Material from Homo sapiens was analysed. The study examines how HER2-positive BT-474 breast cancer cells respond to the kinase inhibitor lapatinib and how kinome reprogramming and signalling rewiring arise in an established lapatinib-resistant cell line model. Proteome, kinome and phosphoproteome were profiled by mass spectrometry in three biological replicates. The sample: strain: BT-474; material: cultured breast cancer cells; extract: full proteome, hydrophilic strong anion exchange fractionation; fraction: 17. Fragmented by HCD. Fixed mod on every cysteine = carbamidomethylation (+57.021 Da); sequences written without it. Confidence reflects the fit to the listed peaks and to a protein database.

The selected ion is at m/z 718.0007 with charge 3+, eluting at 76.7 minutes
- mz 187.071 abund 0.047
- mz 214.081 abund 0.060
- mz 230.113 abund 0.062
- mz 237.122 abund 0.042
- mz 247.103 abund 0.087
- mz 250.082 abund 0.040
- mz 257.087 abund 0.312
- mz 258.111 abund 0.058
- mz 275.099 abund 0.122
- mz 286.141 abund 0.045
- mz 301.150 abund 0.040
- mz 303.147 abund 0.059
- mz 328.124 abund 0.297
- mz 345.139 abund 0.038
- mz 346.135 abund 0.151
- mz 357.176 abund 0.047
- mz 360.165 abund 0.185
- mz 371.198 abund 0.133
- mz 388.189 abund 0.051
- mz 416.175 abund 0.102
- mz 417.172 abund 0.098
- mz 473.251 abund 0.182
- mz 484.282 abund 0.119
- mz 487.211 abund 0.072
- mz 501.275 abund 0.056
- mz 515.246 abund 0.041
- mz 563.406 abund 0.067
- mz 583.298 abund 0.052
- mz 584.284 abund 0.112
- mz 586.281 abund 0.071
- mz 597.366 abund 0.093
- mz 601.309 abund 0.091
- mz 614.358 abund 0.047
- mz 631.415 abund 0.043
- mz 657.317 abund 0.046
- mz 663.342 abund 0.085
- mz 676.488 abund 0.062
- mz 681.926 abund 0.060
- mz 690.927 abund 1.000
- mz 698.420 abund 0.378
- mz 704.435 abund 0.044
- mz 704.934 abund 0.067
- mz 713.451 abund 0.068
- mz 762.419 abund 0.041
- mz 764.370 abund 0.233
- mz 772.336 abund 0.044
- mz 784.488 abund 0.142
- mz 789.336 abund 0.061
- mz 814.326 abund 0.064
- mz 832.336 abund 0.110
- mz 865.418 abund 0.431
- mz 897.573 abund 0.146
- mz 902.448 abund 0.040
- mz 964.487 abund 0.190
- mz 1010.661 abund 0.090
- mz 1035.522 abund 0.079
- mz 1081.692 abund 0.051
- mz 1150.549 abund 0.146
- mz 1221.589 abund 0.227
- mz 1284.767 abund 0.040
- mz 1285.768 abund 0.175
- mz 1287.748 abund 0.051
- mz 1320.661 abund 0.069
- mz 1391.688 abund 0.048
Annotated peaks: 303.15 y2 +FH, 360.17 y3 +G, 473.25 y4 +L, 601.31 y5 +Q, 764.37 y6 +Y, 865.42 y7 +T, 964.49 y8 +V, 1035.52 y9 +A, 1150.55 y10 +D, 1221.59 y11 +A, 1320.66 y12 +V, 1391.69 y13 +A, 275.10 b3 +[Carbamyl]-SGS, 346.14 b4 +A, 417.17 b5 +A, 832.34 b9, 584.28 y5-NH3, 257.09 b3-H2O, 328.12 b4-H2O, 814.33 b9-H2O, 247.10 a3, 187.07 int(AD), 230.11 int(TQ), 286.14 int(VAD), 301.15 int(TQA), 345.14 int(DTQ), 357.18 int(AVAD), 416.18 int(ADTQ)
Assignment: [Carbamyl]-SGSAADTQAVADAVTYQLGFH [0.99]
Error: -3.1 ppm | Explained intensity: 50% | Protein match: Proteasome subunit beta type-6 (PSMB6, P28072) | Residues: 80-100 | Taxon: Homo sapiens | Observed mass: 2150.980 Da